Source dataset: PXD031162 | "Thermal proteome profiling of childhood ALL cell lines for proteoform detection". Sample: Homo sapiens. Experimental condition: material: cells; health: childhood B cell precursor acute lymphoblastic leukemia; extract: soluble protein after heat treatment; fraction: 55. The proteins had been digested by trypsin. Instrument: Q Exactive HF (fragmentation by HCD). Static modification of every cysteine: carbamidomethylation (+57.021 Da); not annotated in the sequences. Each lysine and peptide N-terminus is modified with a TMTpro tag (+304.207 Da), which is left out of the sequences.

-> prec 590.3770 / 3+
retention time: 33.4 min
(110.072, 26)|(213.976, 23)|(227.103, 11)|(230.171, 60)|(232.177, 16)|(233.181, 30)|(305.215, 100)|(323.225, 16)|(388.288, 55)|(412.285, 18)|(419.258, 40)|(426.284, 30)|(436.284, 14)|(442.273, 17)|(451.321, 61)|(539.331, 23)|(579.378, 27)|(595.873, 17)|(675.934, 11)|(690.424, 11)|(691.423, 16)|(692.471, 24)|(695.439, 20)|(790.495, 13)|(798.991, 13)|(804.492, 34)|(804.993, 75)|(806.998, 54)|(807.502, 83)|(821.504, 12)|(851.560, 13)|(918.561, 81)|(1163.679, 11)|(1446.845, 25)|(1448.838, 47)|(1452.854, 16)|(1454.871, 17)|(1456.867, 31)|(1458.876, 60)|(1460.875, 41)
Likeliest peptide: NKPELQK, almost certain
Chemical formula: C61[13C]21H140N14[15N]6O21 | Theoretical neutral mass: 1768.1029 Da | Share of listed intensity explained: 34% | Backbone bonds with an ion: 6 of 6 | From protein: Protein FAM107B (FAM107B, Q9H098) | Residues: 49-55 | Protein's organism: Homo sapiens | Termini: one end was not made by the enzyme
Annotation: 305.215 whole tag, 918.561 y(5), 451.321 y(1), 419.258 b(1), 426.284 b(2)^2+, 579.378 y(2), 692.471 y(3), 539.331 b(4)^2+, 595.873 b(5)^2+, 851.560 b(2), 821.504 y(4), 675.934 y(6)^2+